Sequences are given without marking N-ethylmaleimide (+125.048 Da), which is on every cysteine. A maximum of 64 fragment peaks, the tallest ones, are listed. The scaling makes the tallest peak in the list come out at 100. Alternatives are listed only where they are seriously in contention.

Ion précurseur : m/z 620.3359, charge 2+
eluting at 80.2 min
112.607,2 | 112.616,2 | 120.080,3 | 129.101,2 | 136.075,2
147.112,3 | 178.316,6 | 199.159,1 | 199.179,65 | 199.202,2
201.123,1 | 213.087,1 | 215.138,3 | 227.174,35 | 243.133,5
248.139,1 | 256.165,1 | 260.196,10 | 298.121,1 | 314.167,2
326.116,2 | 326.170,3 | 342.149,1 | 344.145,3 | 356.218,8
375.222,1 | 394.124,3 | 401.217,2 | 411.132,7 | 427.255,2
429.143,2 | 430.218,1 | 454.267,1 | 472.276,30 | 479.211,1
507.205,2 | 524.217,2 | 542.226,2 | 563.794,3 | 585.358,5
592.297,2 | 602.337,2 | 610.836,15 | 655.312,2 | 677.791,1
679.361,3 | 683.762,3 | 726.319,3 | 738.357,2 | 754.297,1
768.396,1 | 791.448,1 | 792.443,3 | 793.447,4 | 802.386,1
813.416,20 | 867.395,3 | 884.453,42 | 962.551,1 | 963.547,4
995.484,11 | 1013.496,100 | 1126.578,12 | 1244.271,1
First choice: LLEACLPDLK
Confidence: very strong
Formula: C56H94N12O17S | Monoisotopic mass: 1238.6581 Da | Error: -0.7 ppm | Cleavages seen: 9 of 9 | Order taken from the database: none
Ion assignments:
y1: 147.112
y2: 260.196
y3: 375.222
y4: 472.276
y5: 585.358
y6: 813.416
y7: 884.453
y8: 1013.496
y9: 1126.578
y9++: 563.794
b2: 227.174
b3: 356.218
b4: 427.255
b5: 655.312
b6: 768.396
y1-H2O: 129.101
y4-H2O: 454.267
y8-H2O: 995.484
a2: 199.179
internal PD: 213.087
internal LE-CO: 215.138
internal LE: 243.133
internal LPD: 326.170
internal CL: 342.149
internal EAC-H2O: 411.132
internal EAC: 429.143
internal LEAC: 542.226

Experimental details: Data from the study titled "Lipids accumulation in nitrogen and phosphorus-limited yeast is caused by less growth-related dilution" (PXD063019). Species in the dataset: Yarrowia lipolytica and Rhodotorula toruloides. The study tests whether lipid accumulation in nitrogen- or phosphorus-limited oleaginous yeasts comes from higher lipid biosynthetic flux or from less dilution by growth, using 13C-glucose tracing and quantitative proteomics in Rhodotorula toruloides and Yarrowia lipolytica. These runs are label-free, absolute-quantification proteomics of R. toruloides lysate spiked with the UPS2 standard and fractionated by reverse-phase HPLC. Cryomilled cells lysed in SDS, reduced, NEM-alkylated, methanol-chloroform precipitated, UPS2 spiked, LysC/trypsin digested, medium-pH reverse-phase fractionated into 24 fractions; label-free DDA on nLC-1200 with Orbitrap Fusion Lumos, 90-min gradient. Conditions of this sample: strain: IFO0880; material: cells; method: label-free data-dependent acquisition, Orbitrap Fusion Lumos. The sample was digested using trypsin. Dissociation method: HCD.